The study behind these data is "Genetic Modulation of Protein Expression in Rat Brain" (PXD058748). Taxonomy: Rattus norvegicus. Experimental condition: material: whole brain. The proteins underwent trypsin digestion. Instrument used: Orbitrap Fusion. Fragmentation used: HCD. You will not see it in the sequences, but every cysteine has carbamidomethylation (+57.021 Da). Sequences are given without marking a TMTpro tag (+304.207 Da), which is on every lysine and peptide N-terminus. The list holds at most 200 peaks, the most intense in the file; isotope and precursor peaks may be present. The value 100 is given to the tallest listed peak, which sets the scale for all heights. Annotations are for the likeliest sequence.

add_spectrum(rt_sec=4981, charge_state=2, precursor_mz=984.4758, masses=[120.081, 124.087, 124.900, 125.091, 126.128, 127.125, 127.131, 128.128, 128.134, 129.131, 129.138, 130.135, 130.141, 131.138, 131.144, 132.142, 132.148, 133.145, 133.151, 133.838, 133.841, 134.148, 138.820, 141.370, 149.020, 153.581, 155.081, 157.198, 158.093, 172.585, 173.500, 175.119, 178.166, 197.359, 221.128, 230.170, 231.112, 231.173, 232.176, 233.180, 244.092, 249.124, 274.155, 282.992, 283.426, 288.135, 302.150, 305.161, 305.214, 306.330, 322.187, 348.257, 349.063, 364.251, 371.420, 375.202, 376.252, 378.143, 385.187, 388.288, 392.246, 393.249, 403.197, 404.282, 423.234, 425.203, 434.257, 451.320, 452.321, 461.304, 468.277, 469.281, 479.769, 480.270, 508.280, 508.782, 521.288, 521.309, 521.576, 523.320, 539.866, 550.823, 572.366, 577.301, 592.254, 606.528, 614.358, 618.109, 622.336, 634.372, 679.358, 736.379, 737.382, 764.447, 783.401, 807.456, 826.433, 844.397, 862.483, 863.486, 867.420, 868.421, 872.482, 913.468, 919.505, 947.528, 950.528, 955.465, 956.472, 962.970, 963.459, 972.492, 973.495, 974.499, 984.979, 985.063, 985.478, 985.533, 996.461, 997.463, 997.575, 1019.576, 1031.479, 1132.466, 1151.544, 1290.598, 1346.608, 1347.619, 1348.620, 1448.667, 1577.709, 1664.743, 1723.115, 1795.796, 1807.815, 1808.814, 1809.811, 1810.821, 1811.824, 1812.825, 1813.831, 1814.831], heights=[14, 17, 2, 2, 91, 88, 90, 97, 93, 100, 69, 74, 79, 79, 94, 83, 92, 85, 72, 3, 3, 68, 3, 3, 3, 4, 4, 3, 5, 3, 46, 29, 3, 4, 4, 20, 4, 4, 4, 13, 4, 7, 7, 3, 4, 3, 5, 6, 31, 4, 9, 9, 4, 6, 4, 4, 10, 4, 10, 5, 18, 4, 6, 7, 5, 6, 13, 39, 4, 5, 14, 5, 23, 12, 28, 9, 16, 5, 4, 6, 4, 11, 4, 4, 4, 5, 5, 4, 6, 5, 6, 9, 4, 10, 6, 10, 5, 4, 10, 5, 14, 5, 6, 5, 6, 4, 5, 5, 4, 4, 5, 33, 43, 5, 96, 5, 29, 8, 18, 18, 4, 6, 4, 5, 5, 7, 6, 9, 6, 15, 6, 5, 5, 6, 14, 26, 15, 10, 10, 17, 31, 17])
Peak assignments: 175.119 (y1), 322.187 (y2), 423.234 (y3), 972.492 (y8), 1346.608 (y12), 392.246 (b1), 521.288 (b2), 622.336 (b3), 679.358 (b4), 736.379 (b5), 867.420 (b6), 996.461 (b7), 158.093 (y1-17), 305.161 (y2-17), 955.465 (y8-17), 364.251 (a1), 302.150 (int(PGF)), 403.197 (int(PGFT)), 120.081 (immonium F), 305.214 (intact tag), 126.128 (reporter ion), 127.125 (reporter ion), 127.131 (reporter ion), 128.128 (reporter ion), 128.134 (reporter ion), 129.131 (reporter ion), 129.138 (reporter ion), 130.135 (reporter ion), 130.141 (reporter ion), 131.138 (reporter ion), 131.144 (reporter ion), 132.142 (reporter ion), 132.148 (reporter ion), 133.145 (reporter ion), 133.151 (reporter ion), 134.148 (reporter ion), 393.249 (b1 isotope), 737.382 (b5 isotope), 868.421 (b6 isotope), 956.472 (y8-17 isotope), 997.463 (b7 isotope), 1347.619 (y12 isotope), 1348.620 (y12 2nd isotope)
Leading candidate: SETGGMEPGFTFTFR (99%)
Chemical formula: C82[13C]7H131N19[15N]2O27S | Backbone bonds with an ion: 10 of 14 | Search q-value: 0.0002